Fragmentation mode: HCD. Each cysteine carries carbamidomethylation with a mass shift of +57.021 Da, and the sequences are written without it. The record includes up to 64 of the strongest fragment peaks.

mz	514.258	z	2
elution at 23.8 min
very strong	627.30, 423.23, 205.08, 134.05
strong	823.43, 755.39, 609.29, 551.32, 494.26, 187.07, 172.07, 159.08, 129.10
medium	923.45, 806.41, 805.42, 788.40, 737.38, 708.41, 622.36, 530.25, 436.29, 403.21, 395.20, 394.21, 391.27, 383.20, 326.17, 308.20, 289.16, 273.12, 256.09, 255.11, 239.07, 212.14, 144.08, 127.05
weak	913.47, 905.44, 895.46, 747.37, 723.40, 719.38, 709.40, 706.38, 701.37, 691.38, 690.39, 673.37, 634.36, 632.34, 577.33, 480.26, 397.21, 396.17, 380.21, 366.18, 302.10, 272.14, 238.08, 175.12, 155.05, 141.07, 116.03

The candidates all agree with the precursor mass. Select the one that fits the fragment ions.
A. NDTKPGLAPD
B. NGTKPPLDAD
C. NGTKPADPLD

NGTKPPLDAD, labeled B.

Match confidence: confident, 99%
Peak identities: 134.05: y_1+, 205.08: y_2+, 530.25: y_5+, 627.30: y_6+, 755.39: y_7+, 913.47: y_9+, 172.07: b_2+, 273.12: b_3+, 708.41: b_7+, 823.43: b_8+, 116.03: y_1-H2O+, 187.07: y_2-H2O+, 302.10: y_3-H2O+, 609.29: y_6-H2O+, 737.38: y_7-H2O+, 895.46: y_9-H2O+, 155.05: b_2-NH3+, 255.11: b_3-H2O+, 256.09: b_3-NH3+, 383.20: b_4-H2O+, 480.26: b_5-H2O+, 289.16: b_6-H2O++, 690.39: b_7-H2O+, 691.38: b_7-NH3+, 805.42: b_8-H2O+, 806.41: b_8-NH3+, 403.21: b_8-H2O++, 144.08: a_2+, 141.07: GT-H2O internal, 159.08: GT internal, 308.20: PPL internal, 326.17: PLD internal, 397.21: PLDA internal, 423.23: PPLD internal, 436.29: KPPL internal, 494.26: PPLDA internal